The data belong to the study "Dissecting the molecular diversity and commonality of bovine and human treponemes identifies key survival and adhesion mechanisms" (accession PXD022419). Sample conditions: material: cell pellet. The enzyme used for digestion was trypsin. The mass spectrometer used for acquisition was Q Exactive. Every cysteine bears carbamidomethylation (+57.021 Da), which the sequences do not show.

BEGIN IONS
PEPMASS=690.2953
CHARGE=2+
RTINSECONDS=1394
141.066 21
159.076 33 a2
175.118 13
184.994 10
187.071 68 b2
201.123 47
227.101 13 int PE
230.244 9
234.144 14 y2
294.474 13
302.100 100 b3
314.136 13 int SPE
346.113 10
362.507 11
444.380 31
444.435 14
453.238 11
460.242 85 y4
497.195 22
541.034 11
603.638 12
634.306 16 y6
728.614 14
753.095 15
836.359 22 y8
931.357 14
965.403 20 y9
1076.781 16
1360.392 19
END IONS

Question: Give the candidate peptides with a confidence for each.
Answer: GEDIESDSSPESK
Probability: 0.99